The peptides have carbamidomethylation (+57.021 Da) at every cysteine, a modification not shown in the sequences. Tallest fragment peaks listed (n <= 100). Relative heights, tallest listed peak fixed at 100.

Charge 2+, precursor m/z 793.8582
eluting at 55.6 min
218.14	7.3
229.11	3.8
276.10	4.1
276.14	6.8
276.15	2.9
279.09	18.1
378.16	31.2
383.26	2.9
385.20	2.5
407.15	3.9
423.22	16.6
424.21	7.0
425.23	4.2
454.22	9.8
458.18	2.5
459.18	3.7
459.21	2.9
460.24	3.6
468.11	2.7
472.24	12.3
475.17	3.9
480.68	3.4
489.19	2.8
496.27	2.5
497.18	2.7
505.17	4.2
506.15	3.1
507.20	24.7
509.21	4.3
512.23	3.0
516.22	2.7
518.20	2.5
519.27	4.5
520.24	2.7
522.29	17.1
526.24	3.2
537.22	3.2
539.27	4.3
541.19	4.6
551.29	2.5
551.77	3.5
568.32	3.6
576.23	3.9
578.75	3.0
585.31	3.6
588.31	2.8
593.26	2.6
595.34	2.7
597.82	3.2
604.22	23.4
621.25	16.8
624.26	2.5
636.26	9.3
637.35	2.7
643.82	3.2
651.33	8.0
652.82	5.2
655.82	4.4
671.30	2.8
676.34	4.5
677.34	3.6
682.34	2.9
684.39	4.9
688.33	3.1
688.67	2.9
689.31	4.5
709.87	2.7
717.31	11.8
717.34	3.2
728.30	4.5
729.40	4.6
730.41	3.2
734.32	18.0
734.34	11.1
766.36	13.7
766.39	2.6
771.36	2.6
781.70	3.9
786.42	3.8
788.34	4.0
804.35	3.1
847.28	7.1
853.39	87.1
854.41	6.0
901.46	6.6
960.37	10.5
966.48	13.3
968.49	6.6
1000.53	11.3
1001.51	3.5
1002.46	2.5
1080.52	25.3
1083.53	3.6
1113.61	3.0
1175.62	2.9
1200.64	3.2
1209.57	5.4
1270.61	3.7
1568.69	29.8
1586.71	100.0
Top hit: YDVENISDEVFEK
Probability correct: 0.99
Close rivals: nothing close
Modifications: none
Formula: C70H103N15O27
Explained intensity: 54%
Observed mass: 1585.702 Da
Order not shown by the fragments: Y1-D2, E12-K13
Marked peaks: 276.15 y2 | 423.22 y3 | 522.29 y4 | 651.33 y5 | 766.36 y6 | 853.39 y7 | 966.48 y8 | 1080.52 y9 | 1209.57 y10 | 279.09 b2 | 378.16 b3 | 507.20 b4 | 621.25 b5 | 734.34 b6 | 489.19 b4-18 | 604.22 b5-17 | 717.31 b6-17 | 804.35 b7-17 | 593.26 a5 | 1586.71 precursor | 458.18 int DVEN

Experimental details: Protein cleavage by trypsin.